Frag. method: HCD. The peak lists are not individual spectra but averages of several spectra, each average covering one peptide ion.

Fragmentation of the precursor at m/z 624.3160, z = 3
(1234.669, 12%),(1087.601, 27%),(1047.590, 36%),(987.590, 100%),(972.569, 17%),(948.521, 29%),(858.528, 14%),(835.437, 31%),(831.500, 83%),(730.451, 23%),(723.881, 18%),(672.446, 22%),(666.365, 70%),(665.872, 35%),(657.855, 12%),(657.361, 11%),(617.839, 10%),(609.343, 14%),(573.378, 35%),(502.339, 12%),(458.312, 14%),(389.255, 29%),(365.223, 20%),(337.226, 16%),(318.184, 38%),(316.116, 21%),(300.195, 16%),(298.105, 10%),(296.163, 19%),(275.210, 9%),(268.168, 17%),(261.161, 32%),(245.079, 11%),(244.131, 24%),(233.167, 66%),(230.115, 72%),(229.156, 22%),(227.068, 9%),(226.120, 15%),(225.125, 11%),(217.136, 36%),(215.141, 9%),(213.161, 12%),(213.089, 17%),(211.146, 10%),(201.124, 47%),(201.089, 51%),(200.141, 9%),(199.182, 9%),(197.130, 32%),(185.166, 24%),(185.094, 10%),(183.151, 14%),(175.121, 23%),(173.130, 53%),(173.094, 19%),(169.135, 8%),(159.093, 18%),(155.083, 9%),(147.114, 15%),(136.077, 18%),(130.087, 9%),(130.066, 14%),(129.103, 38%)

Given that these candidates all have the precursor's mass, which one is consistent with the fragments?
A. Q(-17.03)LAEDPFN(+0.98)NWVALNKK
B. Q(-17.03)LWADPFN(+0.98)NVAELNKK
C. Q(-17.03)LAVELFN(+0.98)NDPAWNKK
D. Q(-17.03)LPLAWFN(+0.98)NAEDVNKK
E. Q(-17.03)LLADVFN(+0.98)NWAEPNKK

Select A (Q(-17.03)LAEDPFN(+0.98)NWVALNKK).

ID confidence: 0.95
Peaks accounted for: {"147.11": "y1 +K", "275.21": "y2 +K", "389.26": "y3 +N", "502.34": "y4 +L", "573.38": "y5 +A", "672.45": "y6 +V", "858.53": "y7 +W", "972.57": "y8 +N", "1087.60": "y9 +N(+0.98)", "1234.67": "y10 +F", "617.84": "y10(2+)", "666.37": "y11(2+) +P", "723.88": "y12(2+) +D", "225.13": "b2 +Q(-17.03)L", "296.16": "b3 +A", "129.10": "y1-H2O", "130.09": "y1-NH3", "657.86": "y11-NH3(2+)", "197.13": "a2", "268.17": "a3", "298.11": "int(AED-H2O)", "316.12": "int(AED)", "159.09": "Imm-W"}